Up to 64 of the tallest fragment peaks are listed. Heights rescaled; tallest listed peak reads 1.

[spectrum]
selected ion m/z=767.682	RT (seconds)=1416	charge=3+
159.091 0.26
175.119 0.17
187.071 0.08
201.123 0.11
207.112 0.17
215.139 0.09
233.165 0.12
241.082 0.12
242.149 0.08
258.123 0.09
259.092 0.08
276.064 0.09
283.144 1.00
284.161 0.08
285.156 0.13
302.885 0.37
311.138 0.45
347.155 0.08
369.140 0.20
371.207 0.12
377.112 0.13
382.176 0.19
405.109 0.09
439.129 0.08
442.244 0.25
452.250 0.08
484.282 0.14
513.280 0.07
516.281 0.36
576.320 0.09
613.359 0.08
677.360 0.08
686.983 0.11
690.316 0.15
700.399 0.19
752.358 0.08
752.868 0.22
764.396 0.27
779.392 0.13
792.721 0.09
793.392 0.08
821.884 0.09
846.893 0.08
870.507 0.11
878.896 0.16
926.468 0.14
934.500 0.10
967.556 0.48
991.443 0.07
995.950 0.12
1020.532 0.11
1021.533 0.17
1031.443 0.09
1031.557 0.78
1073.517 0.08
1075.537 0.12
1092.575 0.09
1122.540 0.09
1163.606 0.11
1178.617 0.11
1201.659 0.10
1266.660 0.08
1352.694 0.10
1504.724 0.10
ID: YFAYDC[Carbamidomethyl]ESSFPGISTGPM[Oxidation]KK (confidence 0.99)
Chemical formula: C103H149N23O33S2
Share of listed intensity explained: 51%
Bond coverage: 10 of 19
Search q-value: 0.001
Taxon: Mus musculus
Precursor neutral mass: 2300.024 Da
Residues the ladder does not order: Y1-F2, D5-E7, G12-I13, G16-K20
Fragment ions:
283.144 a2
1031.557 y10
967.556 y10-CH4SO
311.138 b2
516.281 y10++
764.396 y7
700.399 y7-CH4SO
382.176 b3
878.896 y16++
484.282 y10-CH4SO++
377.112 internal-C[Carbamidomethyl]ES
995.950 y18++
870.507 y9-CH4SO
1178.617 y11
1352.694 y13
934.500 y9
1201.659 y12-CH4SO
405.109 internal-DC[Carbamidomethyl]E
576.320 y5
846.893 y16-CH4SO++
439.129 internal-YDC[Carbamidomethyl]
677.360 y6

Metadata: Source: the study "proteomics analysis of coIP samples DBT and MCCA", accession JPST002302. The sample was obtained from Mus musculus. Sample details: treatment: IgG control pull-down. Protein digestion was performed with trypsin. Spectra from Q Exactive, fragmentation method HCD.